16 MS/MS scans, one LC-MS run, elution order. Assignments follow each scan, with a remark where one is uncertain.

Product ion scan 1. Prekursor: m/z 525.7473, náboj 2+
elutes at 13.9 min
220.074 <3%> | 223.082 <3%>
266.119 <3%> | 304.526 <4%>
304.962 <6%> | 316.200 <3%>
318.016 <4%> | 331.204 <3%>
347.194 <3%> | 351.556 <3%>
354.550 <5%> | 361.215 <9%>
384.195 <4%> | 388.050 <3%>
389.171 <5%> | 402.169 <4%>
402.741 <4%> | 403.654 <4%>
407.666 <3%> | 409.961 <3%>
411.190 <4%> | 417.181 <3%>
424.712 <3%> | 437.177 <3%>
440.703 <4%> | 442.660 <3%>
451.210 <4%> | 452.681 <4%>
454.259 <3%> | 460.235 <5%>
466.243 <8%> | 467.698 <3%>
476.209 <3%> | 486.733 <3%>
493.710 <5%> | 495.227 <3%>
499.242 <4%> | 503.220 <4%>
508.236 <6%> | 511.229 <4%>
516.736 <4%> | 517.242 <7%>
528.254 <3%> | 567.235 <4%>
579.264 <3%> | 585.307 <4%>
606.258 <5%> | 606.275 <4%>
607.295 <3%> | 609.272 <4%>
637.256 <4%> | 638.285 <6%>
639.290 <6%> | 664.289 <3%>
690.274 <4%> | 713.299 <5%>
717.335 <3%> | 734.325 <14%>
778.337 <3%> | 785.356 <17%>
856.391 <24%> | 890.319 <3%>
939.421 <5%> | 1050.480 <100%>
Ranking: none found

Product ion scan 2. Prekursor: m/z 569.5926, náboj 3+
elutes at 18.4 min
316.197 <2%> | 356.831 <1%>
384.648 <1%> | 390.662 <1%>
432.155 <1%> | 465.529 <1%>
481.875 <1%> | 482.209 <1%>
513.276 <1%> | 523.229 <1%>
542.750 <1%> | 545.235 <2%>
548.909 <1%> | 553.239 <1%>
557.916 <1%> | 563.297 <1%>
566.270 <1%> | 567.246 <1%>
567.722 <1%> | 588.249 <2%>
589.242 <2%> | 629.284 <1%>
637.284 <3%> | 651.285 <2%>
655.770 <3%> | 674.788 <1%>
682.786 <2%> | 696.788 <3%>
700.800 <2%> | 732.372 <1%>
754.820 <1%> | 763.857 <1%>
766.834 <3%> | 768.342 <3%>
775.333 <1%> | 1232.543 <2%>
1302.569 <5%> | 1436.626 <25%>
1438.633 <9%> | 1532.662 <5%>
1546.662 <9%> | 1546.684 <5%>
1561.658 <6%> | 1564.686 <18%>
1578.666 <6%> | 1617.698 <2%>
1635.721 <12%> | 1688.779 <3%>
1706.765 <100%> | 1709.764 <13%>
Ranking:
1. AAQYVAAHPGEVC[Carbamidomethyl]PAK + a calcium ion in place of two protons (+37.947 Da) (site open) - outside chance
Peaks accounted for: y7-H2O++ (390.66); b11++ (567.25); y12++ (637.28); b13++ (696.79); b12+ (1232.54); y13+ (1436.63); y14-H2O+ (1546.68); y14+ (1564.69); y15-H2O+ (1617.70); y15+ (1635.72); precursor+ (1706.77)

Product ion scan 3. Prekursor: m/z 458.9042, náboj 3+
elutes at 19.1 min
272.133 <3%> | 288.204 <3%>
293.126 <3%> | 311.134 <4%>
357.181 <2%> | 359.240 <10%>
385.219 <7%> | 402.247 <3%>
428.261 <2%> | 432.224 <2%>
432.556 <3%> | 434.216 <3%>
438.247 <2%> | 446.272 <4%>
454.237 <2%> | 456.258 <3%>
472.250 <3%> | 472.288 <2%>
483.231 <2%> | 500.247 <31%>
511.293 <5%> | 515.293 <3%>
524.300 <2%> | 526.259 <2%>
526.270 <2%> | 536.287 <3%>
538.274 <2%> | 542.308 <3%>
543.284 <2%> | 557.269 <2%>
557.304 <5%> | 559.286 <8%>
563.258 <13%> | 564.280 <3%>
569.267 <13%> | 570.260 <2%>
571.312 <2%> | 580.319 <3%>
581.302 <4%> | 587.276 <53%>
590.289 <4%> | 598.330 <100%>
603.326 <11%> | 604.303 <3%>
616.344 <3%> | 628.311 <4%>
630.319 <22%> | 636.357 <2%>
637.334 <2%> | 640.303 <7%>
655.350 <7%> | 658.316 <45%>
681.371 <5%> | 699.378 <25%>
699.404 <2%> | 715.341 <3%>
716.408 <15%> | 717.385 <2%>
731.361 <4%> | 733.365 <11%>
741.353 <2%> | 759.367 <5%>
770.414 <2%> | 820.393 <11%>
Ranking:
1. DRLDSATST[Dehydrated]SALR - uncertain
2. DRLDSATS[Dehydrated]TSALR - outside chance
3. DRLDSATSTS[Dehydrated]ALR - outside chance
Peaks accounted for, assuming the first: b2+ (272.13); y2+ (288.20); y3+ (359.24); b3+ (385.22); y4-H2O+ (428.26); y4+ (446.27); a4+ (472.25); b4+ (500.25); y5-H2O+ (511.29); y11-H2O++ (543.28); a5+ (559.29); b5-H2O+ (569.27); b5-NH3+ (570.26); b5+ (587.28); y6-H2O+ (598.33); y6+ (616.34); a6+ (630.32); b6-H2O+ (640.30); b6+ (658.32); y7-H2O+ (699.38); y7+ (717.39); b7-H2O+ (741.35); b7+ (759.37); y8-H2O+ (770.41)

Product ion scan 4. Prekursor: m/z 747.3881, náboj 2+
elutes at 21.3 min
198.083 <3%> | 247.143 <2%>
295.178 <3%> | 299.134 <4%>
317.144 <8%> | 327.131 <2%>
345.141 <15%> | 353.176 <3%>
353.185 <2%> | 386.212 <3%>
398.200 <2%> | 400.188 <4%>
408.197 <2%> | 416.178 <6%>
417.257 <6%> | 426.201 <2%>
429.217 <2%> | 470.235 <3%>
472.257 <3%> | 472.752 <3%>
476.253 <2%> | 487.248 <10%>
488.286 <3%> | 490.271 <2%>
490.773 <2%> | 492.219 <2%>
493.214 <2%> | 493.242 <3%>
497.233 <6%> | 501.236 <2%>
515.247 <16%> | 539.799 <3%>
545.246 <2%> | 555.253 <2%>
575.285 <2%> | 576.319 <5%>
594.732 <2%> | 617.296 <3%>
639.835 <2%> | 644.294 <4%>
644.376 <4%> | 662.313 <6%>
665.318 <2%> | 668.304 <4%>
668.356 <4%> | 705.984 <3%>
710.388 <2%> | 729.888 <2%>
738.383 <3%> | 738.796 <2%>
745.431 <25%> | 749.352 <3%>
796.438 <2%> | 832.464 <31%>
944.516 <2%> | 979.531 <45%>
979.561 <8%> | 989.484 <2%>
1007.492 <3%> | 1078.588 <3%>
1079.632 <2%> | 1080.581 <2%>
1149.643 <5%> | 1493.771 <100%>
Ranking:
1. ASGEAVFSTGVAK[Carbamidomethyl]GR - favoured
Peaks accounted for: int(VF) (247.14); a4+ (317.14); b4-H2O+ (327.13); b4+ (345.14); b5+ (416.18); y3+ (417.26); a6+ (487.25); y4+ (488.29); y9++ (490.27); b6-H2O+ (497.23); b6+ (515.25); y10++ (539.80); y12++ (639.84); b7-H2O+ (644.29); y6+ (644.38); b7+ (662.31); y13++ (668.36); precursor-H2O++ (738.38); y7+ (745.43); b8+ (749.35); y8+ (832.46); y9+ (979.53); y10+ (1078.59); y11+ (1149.64); precursor+ (1493.77)

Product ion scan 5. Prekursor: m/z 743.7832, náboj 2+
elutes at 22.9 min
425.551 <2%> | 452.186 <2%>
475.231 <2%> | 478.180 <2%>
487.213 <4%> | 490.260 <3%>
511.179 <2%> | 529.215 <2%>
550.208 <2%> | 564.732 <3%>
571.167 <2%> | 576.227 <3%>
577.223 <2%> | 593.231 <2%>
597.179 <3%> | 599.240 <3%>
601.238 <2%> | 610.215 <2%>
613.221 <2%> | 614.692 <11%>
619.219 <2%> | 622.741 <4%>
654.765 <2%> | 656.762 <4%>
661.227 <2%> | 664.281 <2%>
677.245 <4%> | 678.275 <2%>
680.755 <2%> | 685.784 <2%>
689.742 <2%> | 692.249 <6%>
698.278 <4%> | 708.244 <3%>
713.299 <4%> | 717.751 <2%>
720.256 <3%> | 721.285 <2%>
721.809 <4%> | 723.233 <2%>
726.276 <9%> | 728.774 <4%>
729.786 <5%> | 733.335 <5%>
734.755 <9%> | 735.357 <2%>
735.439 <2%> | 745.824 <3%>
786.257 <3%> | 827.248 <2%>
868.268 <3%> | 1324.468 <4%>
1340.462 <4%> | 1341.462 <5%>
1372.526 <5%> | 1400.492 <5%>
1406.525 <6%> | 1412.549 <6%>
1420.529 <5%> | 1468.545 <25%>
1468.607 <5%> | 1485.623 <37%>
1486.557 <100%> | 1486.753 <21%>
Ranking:
1. NEDGVSVNEDDLK plus an iron(III) ion in place of three protons (+52.911 Da), site not determined - outside chance
Peaks accounted for: y4+ (490.26); y6+ (733.34); b8+ (868.27); b12+ (1340.46); b12+ M+1 (1341.46); y12+ (1372.53)

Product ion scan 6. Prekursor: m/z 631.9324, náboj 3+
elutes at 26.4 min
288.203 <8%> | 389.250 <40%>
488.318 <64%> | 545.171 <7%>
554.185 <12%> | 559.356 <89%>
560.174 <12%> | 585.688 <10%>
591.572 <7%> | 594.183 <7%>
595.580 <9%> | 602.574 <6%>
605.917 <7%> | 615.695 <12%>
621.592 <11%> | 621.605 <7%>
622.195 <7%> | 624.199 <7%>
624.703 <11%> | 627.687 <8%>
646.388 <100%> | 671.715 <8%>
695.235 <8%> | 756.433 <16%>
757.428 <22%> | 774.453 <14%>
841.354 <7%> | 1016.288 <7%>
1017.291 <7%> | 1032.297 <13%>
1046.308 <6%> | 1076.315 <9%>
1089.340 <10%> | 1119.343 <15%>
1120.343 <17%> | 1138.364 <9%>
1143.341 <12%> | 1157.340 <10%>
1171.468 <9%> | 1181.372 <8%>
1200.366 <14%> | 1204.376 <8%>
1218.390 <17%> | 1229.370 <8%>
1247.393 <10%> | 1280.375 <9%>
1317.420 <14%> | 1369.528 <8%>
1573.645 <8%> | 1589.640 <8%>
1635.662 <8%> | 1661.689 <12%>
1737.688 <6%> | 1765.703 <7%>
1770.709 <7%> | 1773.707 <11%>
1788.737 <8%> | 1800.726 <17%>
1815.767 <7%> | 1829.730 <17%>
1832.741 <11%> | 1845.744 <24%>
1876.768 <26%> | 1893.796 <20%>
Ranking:
1. SQTFSTADDNQSAVTIR with an iron(III) ion in place of three protons (+52.911 Da) (unlocalised) - uncertain
Peaks accounted for: y2+ (288.20); y3+ (389.25); y4+ (488.32); y5+ (559.36); y6+ (646.39); y7-H2O+ (756.43); y7-NH3+ (757.43); y7+ (774.45); b10+ (1120.34); b12-H2O+ (1317.42); y16-H2O+ (1788.74)

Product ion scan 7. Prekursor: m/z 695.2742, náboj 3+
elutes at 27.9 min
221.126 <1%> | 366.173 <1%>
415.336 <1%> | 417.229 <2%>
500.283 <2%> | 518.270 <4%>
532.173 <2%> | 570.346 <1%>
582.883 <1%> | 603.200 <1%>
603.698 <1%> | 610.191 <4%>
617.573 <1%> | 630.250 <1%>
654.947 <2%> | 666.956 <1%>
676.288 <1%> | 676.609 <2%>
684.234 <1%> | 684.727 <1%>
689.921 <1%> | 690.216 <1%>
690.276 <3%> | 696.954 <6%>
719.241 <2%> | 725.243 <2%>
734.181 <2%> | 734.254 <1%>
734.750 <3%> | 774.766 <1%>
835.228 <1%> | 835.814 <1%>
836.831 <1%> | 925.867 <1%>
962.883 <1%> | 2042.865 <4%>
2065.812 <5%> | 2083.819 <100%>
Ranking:
1. YADNGSEDAEEFTVTANGR and a calcium ion in place of two protons (+37.947 Da), position not fixed by the fragments - uncertain
Peaks accounted for: y4+ (417.23); y5+ (518.27); precursor+ (2083.82)

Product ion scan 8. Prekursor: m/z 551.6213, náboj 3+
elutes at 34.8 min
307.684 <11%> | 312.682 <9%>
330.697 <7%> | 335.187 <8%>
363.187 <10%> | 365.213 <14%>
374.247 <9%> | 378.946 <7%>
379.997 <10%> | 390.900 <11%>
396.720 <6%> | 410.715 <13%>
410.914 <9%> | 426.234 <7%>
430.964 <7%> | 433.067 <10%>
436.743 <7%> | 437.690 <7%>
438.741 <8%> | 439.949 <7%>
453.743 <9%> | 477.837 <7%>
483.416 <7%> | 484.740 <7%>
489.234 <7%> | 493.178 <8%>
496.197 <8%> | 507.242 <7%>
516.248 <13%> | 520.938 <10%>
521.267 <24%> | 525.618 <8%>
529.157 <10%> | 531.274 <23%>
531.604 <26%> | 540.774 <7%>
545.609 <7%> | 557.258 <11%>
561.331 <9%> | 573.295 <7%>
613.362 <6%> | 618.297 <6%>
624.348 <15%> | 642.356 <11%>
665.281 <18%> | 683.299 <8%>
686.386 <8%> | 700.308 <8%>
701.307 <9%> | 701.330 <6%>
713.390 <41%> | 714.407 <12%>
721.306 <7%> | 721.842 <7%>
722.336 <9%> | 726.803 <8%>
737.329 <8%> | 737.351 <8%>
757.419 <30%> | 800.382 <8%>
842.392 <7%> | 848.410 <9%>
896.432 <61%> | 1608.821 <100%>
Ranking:
1. SRLDTLAPVDVVSEK plus an aluminium ion in place of three protons (+23.958 Da), site not determined - uncertain
Peaks accounted for: b6-NH3++ (335.19); y3+ (363.19); y10++ (540.77); precursor-H2O+++ (545.61); y5+ (561.33); b5+ (573.30); b6+ (686.39); y6+ (700.31); b7+ (757.42); y8+ (896.43)

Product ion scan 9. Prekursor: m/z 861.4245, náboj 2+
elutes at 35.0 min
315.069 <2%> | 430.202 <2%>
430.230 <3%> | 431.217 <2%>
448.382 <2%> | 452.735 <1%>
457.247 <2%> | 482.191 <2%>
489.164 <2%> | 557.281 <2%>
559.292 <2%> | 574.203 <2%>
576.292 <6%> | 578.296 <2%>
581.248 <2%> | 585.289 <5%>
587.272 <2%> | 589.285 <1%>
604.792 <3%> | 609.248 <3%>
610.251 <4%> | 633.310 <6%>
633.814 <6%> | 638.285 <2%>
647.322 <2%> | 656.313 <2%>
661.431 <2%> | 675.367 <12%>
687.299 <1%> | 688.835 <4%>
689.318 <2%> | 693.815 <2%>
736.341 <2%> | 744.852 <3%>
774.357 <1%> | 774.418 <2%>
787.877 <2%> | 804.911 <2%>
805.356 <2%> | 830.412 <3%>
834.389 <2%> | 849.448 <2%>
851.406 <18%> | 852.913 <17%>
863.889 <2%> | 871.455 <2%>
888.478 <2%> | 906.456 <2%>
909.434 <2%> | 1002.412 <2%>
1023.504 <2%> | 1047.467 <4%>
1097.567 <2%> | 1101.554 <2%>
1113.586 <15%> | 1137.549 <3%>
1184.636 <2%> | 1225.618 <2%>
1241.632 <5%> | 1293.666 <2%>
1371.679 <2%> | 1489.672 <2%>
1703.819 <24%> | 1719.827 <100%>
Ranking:
1. DLVEGAPQNVVENVSK and an aluminium ion in place of three protons (+23.958 Da), position not fixed by the fragments - uncertain
Peaks accounted for: y4-NH3+ (430.23); y5+ (576.29); a6+ (581.25); b6+ (609.25); y6+ (675.37); precursor-NH3++ (852.91); y8-NH3+ (871.46); y8+ (888.48); b10+ (1047.47); y10+ (1113.59); y11+ (1184.64); y12+ (1241.63)

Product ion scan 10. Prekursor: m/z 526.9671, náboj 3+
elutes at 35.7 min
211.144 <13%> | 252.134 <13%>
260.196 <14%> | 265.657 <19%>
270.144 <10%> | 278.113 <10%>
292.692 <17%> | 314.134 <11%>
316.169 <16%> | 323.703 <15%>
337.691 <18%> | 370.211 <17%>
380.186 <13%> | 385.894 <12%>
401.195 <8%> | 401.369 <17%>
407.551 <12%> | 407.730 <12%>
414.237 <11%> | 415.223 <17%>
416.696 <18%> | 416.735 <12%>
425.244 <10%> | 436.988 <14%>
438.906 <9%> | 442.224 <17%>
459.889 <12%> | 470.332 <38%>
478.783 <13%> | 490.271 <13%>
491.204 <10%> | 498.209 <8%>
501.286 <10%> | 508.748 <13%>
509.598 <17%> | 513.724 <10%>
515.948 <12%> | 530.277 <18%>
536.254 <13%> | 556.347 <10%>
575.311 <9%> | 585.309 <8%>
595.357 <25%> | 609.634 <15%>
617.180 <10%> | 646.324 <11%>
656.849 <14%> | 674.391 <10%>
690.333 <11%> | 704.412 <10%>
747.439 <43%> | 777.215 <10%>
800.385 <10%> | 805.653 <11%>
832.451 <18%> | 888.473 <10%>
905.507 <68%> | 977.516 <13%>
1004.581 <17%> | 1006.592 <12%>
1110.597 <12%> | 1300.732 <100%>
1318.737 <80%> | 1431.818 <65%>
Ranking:
1. FIEK[Carbamidomethyl]VGTYNPLLK - favoured
Peaks accounted for: int(PL) (211.14); y2+ (260.20); int(YN) (278.11); y5++ (292.69); b5++ (337.69); b7-H2O++ (407.73); int(EK[Carbamidomethyl]V) (414.24); b7++ (416.74); y4+ (470.33); b4+ (575.31); y10++ (595.36); b5+ (674.39); y6+ (747.44); b7+ (832.45); y8-NH3+ (888.47); y8+ (905.51); b8-H2O+ (977.52); y9+ (1004.58); y11-H2O+ (1300.73); y11+ (1318.74); y12+ (1431.82)

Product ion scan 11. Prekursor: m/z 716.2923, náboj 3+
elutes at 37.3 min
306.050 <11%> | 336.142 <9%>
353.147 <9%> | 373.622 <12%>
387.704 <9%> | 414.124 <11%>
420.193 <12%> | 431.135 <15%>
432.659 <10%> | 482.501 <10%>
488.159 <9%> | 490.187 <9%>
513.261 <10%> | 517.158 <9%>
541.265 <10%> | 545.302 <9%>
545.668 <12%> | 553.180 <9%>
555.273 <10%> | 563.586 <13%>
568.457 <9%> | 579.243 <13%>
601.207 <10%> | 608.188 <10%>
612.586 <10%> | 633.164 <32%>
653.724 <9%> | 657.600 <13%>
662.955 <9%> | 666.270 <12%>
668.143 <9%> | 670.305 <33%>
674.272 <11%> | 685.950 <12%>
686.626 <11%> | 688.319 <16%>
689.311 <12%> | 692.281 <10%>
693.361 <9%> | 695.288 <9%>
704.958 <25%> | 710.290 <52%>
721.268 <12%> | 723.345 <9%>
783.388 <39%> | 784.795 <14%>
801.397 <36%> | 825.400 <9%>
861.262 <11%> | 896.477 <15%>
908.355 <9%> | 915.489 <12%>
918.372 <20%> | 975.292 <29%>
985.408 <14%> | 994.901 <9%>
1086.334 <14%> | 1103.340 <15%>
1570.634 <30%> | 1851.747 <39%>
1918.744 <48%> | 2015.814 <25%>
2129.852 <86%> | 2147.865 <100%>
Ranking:
1. EVSKDELLEEDDLPEGYGG with an iron(III) ion in place of three protons (+52.911 Da); the site is not settled - uncertain
Peaks accounted for: y4+ (353.15); b9-H2O++ (513.26); b5-H2O+ (541.27); y6+ (579.24); b6-H2O+ (670.31); b6+ (688.32); precursor-H2O+++ (710.29); b7-H2O+ (783.39); b7+ (801.40); b8-H2O+ (896.48); y9+ (975.29); y10-H2O+ (1086.33); b16+ (1851.75); y17+ (1918.74)

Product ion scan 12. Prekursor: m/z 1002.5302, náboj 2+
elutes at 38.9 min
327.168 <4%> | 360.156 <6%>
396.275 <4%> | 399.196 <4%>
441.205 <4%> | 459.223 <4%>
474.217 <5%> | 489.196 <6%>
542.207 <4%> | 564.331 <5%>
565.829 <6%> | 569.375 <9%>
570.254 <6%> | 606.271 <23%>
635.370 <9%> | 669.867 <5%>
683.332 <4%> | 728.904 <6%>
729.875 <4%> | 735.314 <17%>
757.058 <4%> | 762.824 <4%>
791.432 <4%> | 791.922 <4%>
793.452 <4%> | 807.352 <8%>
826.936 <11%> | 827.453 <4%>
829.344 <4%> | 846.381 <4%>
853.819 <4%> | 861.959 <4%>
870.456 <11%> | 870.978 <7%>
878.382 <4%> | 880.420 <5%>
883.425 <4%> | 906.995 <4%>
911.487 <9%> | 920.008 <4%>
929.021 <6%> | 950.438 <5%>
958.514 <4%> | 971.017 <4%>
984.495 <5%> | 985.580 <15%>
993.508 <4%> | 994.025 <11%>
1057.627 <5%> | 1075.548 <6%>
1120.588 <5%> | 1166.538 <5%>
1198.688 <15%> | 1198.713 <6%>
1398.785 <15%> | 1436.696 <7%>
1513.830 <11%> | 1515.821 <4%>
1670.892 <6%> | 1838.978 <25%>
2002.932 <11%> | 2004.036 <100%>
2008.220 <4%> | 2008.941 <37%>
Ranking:
1. VITVRPTAFAAAAEGGSASVE - probable
Bonds covered: 8 of 20
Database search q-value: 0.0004
Specificity: one end was not made by the enzyme
Stretches of unproven order: V1-R5, P6-A8, G15-A18, S19-E21
Peaks accounted for: y5-H2O+ (474.22); b11++ (564.33); b5+ (569.38); y7+ (606.27); b13++ (635.37); y8+ (735.31); b18-H2O++ (826.94); b19-H2O++ (870.46); b9+ (985.58); precursor-H2O++ (993.51); y13+ (1166.54); b12+ (1198.69); b18+ (1670.89); b20-H2O+ (1838.98); precursor+ (2004.04)

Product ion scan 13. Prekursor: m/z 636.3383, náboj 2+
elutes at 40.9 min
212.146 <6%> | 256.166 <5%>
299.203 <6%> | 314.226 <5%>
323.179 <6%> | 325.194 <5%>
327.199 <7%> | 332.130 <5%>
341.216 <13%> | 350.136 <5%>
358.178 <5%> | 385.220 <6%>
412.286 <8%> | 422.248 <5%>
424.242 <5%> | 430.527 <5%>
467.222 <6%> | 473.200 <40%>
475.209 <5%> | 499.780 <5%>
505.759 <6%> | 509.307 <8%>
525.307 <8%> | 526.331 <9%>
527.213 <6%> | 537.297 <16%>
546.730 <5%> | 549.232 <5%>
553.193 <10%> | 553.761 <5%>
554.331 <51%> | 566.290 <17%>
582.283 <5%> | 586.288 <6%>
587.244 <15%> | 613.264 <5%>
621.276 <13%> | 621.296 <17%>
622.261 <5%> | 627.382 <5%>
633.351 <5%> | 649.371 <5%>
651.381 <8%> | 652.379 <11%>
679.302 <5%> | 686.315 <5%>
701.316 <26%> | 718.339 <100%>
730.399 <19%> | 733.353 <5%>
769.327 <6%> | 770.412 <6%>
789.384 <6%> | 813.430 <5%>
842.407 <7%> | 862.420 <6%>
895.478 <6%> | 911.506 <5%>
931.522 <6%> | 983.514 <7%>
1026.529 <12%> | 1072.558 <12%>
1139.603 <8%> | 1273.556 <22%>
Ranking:
1. IAVGVNPPYDLN - secure
Bonds covered: 6 of 11
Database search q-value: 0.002
Specificity: one end was not made by the enzyme
Stretches of unproven order: I1-G4, V5-N6, P8-Y9
Peaks accounted for: int(VGV) (256.17); b4+ (341.22); int(PPY) (358.18); int(PPYD) (473.20); b6-NH3+ (537.30); b6+ (554.33); int(PPYDL) (586.29); y5+ (621.30); b7+ (651.38); y6-NH3+ (701.32); y6+ (718.34); b9+ (911.51); b10+ (1026.53); b11+ (1139.60)

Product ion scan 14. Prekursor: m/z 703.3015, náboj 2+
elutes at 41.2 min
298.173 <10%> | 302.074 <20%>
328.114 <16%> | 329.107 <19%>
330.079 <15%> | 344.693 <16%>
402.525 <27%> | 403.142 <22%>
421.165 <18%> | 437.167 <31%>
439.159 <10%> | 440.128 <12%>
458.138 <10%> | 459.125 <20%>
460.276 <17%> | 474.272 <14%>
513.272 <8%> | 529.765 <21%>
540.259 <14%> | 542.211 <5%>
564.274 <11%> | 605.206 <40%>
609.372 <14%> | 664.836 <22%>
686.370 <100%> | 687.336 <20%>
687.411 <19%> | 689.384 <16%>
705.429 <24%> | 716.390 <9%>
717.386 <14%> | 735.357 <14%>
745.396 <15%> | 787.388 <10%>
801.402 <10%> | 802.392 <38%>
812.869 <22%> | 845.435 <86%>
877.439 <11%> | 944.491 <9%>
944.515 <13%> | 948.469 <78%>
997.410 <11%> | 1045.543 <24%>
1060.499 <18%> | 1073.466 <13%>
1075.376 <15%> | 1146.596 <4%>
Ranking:
1. C[Pyro-carbamidomethyl]GEQFDPEEALK - favoured
Peaks accounted for: b3+ (330.08); b4-H2O+ (440.13); b4+ (458.14); y4+ (460.28); y9-H2O++ (529.77); b5+ (605.21); y6+ (686.37); y7+ (801.40); y8+ (948.47); b9+ (1075.38)

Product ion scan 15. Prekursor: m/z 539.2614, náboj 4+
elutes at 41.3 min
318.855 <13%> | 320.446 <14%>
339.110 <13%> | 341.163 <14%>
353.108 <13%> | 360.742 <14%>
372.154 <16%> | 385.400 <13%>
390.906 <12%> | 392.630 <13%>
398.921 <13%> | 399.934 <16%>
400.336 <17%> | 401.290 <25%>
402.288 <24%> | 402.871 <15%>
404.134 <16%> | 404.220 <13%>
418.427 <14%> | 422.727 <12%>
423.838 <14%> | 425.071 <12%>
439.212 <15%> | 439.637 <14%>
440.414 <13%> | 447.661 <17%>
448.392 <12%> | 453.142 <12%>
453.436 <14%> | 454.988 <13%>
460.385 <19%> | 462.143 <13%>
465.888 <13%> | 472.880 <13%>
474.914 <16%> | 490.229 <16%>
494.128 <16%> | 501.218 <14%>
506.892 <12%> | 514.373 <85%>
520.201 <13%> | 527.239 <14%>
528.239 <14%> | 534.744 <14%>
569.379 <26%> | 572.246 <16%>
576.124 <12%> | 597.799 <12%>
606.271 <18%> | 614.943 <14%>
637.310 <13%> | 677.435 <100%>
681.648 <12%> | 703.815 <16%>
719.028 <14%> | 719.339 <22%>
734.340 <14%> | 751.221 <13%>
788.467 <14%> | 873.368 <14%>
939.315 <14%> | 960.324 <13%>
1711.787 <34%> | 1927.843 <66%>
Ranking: no peptide assigned

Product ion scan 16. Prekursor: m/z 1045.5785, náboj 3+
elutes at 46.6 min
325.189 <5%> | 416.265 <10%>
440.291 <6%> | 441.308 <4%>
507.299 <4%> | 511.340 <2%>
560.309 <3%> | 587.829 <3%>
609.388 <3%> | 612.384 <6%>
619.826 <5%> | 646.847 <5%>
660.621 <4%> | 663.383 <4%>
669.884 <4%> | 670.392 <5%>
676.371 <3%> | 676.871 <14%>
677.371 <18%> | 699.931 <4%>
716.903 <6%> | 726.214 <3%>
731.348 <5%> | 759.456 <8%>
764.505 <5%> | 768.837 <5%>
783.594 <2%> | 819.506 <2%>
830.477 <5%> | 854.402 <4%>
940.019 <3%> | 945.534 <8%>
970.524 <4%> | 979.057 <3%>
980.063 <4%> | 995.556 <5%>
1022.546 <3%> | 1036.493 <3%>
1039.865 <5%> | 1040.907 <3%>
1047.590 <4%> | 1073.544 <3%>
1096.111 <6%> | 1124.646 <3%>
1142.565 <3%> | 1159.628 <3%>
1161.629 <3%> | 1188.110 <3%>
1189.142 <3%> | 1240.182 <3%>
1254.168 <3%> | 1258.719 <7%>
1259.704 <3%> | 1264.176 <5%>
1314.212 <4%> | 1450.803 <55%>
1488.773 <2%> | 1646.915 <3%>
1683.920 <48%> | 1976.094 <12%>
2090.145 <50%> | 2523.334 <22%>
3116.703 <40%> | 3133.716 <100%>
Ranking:
1. RAVLAPGTQTENLVPVQTVNTNAFPVAGIR at M+1 - favoured
2. RAVLAPGTQTENLVPVQ[Deamidated]TVNTNAFPVAGIR - outside chance
Peaks accounted for, assuming the first: int(PVQ) (325.19); y4+ (416.27); b4+ (440.29); b5+ (511.34); y6+ (612.38); b12++ (619.83); b13++ (676.37); b13++ M+1 (676.87); b13++ M+2 (677.37); b14-H2O++ (716.90); y7+ (759.46); y8+ (830.48); y18-NH3++ (940.02); b19-H2O++ (979.06); b10+ (995.56); y11+ (1159.63); b14+ (1450.80); b16+ (1646.92); y16+ (1683.92); precursor+ (3133.72)

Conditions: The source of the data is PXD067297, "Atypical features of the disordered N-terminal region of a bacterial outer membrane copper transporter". Taxon: Caulobacter vibrioides NA1000. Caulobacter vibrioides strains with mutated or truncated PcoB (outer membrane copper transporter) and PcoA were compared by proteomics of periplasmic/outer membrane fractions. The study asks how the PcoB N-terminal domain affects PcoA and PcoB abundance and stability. Recorded for this sample: strain: NA1000; medium: PYE. Protein cleavage by trypsin. Measured on timsTOF Pro.